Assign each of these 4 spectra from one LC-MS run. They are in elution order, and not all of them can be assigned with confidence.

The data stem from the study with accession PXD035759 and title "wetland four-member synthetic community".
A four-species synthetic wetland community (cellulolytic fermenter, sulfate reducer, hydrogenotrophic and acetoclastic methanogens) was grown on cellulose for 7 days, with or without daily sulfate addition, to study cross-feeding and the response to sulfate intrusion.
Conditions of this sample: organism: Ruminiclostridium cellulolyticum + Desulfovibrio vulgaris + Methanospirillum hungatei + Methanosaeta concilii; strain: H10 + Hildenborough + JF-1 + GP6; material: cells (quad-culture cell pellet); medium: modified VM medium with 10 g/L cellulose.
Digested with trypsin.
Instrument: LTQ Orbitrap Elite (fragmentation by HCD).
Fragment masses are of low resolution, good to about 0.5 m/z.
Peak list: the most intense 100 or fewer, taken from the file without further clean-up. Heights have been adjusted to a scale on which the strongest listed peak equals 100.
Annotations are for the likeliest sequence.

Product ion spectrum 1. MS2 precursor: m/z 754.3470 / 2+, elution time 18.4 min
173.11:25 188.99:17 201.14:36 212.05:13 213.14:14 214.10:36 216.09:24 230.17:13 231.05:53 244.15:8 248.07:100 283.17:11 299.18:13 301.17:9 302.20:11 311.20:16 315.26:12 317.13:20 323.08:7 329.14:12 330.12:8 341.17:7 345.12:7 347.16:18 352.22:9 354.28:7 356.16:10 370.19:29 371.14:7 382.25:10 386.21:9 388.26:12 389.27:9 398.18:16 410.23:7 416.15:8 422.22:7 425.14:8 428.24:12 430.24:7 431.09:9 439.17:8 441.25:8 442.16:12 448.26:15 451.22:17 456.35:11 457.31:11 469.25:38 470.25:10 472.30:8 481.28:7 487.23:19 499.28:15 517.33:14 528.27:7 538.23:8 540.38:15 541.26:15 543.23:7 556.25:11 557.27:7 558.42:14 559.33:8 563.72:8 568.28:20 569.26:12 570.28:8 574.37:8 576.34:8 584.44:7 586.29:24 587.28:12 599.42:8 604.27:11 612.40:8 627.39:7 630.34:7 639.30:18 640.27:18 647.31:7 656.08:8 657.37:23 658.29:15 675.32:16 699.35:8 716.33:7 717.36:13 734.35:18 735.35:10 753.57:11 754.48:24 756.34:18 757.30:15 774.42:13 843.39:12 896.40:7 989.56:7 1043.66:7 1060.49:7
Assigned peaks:
173.11	a2
201.14	b2
231.05	y2-NH3
248.07	y2
302.20	b3
329.14	y3-H2O
347.16	y3
388.26	a4
398.18	b4-H2O
416.15	b4
430.24	y4-H2O
448.26	y4
499.28	b5-H2O
517.33	b5
586.29	b6-H2O
604.27	b6
630.34	y7-NH3
657.37	b7-H2O
675.32	b7
716.33	y8-H2O
717.36	y8-NH3
734.35	y8
735.35	y8 M+1
774.42	b8
843.39	b9-H2O
989.56	b11
1060.49	b12
Assignment: AETNTSAVSAGATVND (99%)

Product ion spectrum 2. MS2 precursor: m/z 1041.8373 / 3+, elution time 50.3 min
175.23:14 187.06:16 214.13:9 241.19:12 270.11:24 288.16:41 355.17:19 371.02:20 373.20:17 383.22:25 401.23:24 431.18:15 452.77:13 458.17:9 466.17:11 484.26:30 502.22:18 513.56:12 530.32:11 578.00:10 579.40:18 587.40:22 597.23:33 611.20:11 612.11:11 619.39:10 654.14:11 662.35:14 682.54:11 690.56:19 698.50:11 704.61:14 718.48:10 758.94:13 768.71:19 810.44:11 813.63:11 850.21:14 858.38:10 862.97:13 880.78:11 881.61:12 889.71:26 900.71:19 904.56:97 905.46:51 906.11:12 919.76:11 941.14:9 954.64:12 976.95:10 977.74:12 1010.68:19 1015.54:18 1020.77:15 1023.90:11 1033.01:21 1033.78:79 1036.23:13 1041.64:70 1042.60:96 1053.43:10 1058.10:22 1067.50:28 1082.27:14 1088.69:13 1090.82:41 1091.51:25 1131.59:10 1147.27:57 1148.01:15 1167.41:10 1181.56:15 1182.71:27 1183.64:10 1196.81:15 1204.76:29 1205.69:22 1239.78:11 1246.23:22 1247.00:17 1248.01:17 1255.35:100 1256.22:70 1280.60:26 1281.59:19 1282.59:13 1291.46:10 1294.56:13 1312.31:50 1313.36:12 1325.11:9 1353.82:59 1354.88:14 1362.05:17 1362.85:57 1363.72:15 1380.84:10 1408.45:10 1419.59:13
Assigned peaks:
175.23	y1
187.06	b2
270.11	b3-H2O
288.16	b3
373.20	a4
383.22	b4-H2O
401.23	b4
452.77	y8^2+
484.26	b5-H2O
502.22	b5
530.32	y4
587.40	y5 or a6
690.56	y12^2+
758.94	b15^2+
889.71	y16^2+
904.56	y8
905.46	y8 M+1
1033.01	y19^2+
1067.50	y9
1090.82	y20^2+
1147.27	y21^2+
1181.56	y10
1204.76	y22^2+
1255.35	y23^2+
1280.60	y11
1281.59	y11 M+1
Assignment: ADTITITDLN[Deamidated]GTEGLNNVVNYPGYGAHFR (55%) / ADTITITDLNGTEGLNNVVN[Deamidated]YPGYGAHFR (20%) / ADTITITDLNGTEGLNN[Deamidated]VVNYPGYGAHFR (10%) / ADTITITDLNGTEGLN[Deamidated]NVVNYPGYGAHFR (10%)
Same sequence; the site is what is uncertain.

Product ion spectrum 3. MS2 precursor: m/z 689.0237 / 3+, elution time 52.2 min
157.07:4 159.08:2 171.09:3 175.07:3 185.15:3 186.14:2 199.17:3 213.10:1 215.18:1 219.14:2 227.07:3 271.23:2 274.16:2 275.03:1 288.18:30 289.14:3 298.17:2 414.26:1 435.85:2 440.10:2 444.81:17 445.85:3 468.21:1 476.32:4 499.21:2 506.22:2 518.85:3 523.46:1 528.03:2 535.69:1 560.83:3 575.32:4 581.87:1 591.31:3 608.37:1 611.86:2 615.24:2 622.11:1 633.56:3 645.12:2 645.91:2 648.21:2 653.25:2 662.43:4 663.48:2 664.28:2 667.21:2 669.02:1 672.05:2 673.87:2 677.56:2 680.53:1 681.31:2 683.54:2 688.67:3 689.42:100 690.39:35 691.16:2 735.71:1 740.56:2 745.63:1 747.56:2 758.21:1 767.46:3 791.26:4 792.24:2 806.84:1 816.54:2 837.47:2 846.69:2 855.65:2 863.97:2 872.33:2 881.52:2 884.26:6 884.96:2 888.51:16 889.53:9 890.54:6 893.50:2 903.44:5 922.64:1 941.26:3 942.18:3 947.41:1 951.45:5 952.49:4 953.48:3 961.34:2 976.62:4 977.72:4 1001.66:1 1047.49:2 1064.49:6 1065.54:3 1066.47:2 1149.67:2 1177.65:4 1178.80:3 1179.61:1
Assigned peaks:
175.07	y1
185.15	b2
271.23	a3
274.16	y2
444.81	y8^2+
468.21	b5-NH3
476.32	b9^2+
591.31	y5
662.43	y6
740.56	y13^2+
855.65	y15^2+
884.26	y16^2+
888.51	y8
889.53	y8 M+1
941.26	y17^2+
951.45	b9
976.62	y18^2+
1001.66	y9
1047.49	b10-NH3
1064.49	b10
1065.54	b10 M+1
1177.65	b11
1178.80	b11 M+1
Assignment: LANGETLDDILPEAFAVVR plus a sodium ion in place of a proton (+21.982 Da), site not determined (90%)

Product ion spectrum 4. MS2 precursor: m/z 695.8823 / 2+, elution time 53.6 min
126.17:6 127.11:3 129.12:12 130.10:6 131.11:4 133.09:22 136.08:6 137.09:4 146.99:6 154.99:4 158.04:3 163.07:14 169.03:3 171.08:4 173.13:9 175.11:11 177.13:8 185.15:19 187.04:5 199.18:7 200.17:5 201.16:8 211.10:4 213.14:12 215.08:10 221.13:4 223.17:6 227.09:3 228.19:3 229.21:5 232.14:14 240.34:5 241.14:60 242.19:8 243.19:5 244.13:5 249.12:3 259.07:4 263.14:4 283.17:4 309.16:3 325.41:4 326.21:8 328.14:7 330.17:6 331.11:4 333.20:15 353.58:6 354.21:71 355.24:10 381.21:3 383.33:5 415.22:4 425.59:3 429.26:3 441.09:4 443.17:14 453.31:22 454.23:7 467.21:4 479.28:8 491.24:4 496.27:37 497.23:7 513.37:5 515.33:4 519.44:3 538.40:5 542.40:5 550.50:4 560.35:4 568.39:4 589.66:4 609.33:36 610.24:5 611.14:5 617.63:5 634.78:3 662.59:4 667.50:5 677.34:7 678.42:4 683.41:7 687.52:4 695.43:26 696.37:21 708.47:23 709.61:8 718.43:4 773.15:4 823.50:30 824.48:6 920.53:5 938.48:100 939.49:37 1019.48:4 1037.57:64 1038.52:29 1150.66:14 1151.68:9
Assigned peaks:
136.08	Imm-Y
175.11	y1
213.14	a2
215.08	y2-NH3
223.17	b2-H2O
232.14	y2
241.14	b2
326.21	a3
333.20	y3
354.21	b3
355.24	b3 M+1
453.31	b4
454.23	b4 M+1
479.28	y4-NH3
496.27	y4
497.23	y4 M+1
568.39	b5
609.33	y5
610.24	y5 M+1
683.41	b6
708.47	y6
709.61	y6 M+1
823.50	y7
824.48	y7 M+1
920.53	y8-H2O
938.48	y8
939.49	y8 M+1
1019.48	y9-H2O
1037.57	y9
1038.52	y9 M+1
1150.66	y10
1151.68	y10 M+1
Assignment: [Formyl]-LVLVDDVIYTGR (85%) / something else (15%)